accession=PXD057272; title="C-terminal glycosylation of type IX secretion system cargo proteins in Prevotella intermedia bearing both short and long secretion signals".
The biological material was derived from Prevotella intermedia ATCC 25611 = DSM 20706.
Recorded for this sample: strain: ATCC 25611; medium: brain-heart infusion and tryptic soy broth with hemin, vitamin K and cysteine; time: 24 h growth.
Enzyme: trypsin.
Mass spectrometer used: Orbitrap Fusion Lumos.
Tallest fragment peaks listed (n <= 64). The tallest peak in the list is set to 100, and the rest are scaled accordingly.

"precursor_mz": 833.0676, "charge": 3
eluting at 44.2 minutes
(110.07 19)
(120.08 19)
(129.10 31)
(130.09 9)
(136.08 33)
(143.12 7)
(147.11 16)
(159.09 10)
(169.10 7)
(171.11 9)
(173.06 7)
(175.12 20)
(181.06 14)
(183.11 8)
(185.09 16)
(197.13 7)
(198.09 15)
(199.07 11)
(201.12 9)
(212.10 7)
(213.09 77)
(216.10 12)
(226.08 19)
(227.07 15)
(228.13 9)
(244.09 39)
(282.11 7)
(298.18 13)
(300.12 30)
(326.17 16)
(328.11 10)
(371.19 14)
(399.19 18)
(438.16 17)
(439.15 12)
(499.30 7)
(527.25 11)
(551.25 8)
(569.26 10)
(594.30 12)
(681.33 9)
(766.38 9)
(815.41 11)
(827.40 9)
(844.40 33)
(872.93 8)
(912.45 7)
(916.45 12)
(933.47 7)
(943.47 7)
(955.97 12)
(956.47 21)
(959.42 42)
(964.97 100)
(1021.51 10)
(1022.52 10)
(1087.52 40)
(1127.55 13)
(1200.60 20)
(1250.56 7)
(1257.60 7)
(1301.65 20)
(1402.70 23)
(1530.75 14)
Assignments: imm F = 120.08 | imm Y = 136.08 | y1 = 175.12 | internal-PS = 185.09 | internal-DP = 213.09 | a2 = 216.10 | b2-H2O = 226.08 | b2-NH3 = 227.07 | internal-VQ = 228.13 | b2 = 244.09 | internal-PSD-H2O = 282.11 | internal-IPS = 298.18 | internal-PSD = 300.12 | internal-PDI = 326.17 | internal-DPD = 328.11 | internal-PSDV = 399.19 | b4-H2O = 438.16 | b4-NH3 = 439.15 | internal-PSDVQ = 527.25 | b5-H2O = 551.25 | b5 = 569.26 | y6 = 594.30 | y7 = 681.33 | y15²⁺ = 815.41 | b15²⁺ = 827.40 | y8 = 844.40 | y16²⁺ = 872.93 | y17²⁺ = 916.45 | y18-H2O²⁺ = 955.97 | y18-NH3²⁺ = 956.47 | y9 = 959.42 | y18²⁺ = 964.97 | y19²⁺ = 1021.51 | y10 = 1087.52 | y21²⁺ = 1127.55 | y11 = 1200.60 | y12 = 1301.65 | y13 = 1402.70 | y14 = 1530.75
Candidates:
1) QDPDIPSDVQTTLKDYSGSGFAR (0.99)
Formula: C107H165N29O40; Monoisotopic mass: 2496.1769 Da; Error: +1.6 ppm; Share of listed intensity explained: 76%; Backbone bonds with an ion: 16 of 22; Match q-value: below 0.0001; Precursor neutral mass: 2496.181 Da